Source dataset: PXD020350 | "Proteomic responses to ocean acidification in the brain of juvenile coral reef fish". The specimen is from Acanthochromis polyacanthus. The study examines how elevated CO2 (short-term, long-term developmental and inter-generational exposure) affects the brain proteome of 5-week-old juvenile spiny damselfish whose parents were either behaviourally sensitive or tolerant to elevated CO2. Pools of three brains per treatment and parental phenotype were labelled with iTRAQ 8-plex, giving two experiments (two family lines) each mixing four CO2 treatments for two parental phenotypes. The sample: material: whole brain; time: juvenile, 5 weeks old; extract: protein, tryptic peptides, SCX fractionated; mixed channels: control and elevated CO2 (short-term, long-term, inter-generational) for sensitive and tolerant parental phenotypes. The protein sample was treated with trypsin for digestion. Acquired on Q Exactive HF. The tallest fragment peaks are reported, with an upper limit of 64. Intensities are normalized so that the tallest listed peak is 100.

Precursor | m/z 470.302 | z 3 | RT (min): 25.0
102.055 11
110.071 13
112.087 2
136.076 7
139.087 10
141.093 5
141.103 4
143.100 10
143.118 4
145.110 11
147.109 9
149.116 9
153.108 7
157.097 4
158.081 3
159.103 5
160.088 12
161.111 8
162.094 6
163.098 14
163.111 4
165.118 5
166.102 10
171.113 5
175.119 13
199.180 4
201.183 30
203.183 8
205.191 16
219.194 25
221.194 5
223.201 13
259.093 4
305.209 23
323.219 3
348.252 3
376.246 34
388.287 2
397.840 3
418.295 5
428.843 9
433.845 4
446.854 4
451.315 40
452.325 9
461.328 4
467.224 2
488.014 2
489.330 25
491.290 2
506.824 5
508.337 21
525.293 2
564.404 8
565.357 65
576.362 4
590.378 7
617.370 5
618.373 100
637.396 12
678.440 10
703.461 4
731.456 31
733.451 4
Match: [iTRAQ8plex]-AIEILGGK[iTRAQ8plex] (0.99)
Modified residues: an iTRAQ 8-plex tag on the N-terminus and an iTRAQ 8-plex tag on K8
Formula: C50[13C]14H113N15[15N]2O17
Monoisotopic mass: 1407.8911 Da
Share of listed intensity explained: 51%
Species: Acanthochromis polyacanthus
Residues the ladder does not order: none
Annotated peaks: 102.06 imm. E | 143.12 internal LG-CO | 171.11 internal LG | 305.21 whole tag | 348.25 a1 | 376.25 b1 | 451.32 y1 | 489.33 b2 | 508.34 y2 | 565.36 y3 | 590.38 a3 | 618.37 b3 | 678.44 y4 | 703.46 a4 | 731.46 b4